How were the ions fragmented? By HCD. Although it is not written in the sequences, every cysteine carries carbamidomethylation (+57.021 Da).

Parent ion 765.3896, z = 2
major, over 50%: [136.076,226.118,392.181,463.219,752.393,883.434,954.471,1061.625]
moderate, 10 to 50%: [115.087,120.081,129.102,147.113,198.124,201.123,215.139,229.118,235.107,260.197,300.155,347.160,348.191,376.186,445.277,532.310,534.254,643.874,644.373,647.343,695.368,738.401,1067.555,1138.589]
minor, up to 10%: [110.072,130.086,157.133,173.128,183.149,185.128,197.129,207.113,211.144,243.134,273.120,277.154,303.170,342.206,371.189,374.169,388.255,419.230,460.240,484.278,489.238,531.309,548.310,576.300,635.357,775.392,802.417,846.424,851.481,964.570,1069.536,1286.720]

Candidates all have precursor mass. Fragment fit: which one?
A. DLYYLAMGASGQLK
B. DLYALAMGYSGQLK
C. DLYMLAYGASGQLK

Option B. Matched b and y ions: 8 for A, 16 for B and 8 for C.

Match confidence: high, 99%
What each peak is: [(147.11, "y1"), (260.20, "y2"), (388.26, "y3"), (445.28, "y4"), (532.31, "y5"), (695.37, "y6"), (752.39, "y7"), (883.43, "y8"), (954.47, "y9"), (1067.56, "y10"), (1138.59, "y11"), (229.12, "b2"), (392.18, "b3"), (463.22, "b4"), (576.30, "b5"), (647.34, "b6"), (129.10, "y1-H2O"), (130.09, "y1-NH3"), (374.17, "b3-H2O"), (201.12, "a2"), (548.31, "a5"), (157.13, "internal-AL-CO"), (185.13, "internal-AL"), (207.11, "internal-YA-CO"), (235.11, "internal-YA"), (273.12, "internal-SGQ"), (277.15, "internal-LY"), (348.19, "internal-LYA"), (419.23, "internal-YALA"), (136.08, "Y immonium")]